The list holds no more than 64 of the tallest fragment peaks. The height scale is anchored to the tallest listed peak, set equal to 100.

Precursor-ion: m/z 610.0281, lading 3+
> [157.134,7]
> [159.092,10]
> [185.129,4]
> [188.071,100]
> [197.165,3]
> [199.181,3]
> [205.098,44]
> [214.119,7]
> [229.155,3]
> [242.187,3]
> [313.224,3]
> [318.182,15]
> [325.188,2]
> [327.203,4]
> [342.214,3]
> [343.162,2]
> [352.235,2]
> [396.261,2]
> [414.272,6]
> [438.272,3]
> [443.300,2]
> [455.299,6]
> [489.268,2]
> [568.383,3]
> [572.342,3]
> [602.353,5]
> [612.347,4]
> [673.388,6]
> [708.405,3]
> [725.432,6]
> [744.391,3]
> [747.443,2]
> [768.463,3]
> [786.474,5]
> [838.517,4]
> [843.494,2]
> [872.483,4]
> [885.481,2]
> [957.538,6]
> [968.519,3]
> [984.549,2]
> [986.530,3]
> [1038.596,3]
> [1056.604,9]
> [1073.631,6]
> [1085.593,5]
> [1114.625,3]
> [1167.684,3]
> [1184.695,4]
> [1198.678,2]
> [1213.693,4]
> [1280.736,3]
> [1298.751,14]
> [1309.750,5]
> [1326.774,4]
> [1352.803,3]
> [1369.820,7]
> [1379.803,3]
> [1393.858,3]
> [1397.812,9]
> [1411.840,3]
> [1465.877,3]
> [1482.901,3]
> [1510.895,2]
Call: ALKTGTTIGNVKNVIIW - 99%
Modified residues: none
Monoisotopic mass: 1827.0618 Da
Cleavages seen: 14 of 16
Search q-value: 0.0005
Measured neutral mass: 1827.062 Da
Matched peaks:
mz,ion
157.13,a2
159.09,imm W
185.13,b2
205.10,y1
214.12,NV internal
242.19,LK internal
313.22,b3
318.18,y2
327.20,NVI internal
342.21,NVK internal
396.26,b4-18
414.27,b4
455.30,KNVI internal
572.34,b6
673.39,b7
747.44,b15-17^2
768.46,b8-18
786.47,b8
843.49,b9
957.54,b10
1038.60,b11-18
1056.60,b11
1167.68,b12-17
1184.70,b12
1280.74,b13-18
1298.75,b13
1369.82,a14
1379.80,b14-18
1397.81,b14
1482.90,a15
1510.90,b15

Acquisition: Sample origin: Caenorhabditis elegans. Conditions of this sample: strain: syp-4::ha(ie29); gfp::cosa-1(meIs8); genotype: HA-tagged SYP-4, GFP-tagged COSA-1; material: meiotic nuclei from germline; time: young adult (48 hours after L1); medium: peptone-enriched nematode growth medium with E. coli OP50; treatment: bait: anti-HA antibody (SYP-4::HA); extract: anti-HA immunoprecipitation, in-gel digestion. Protease for the digest: chymotrypsin.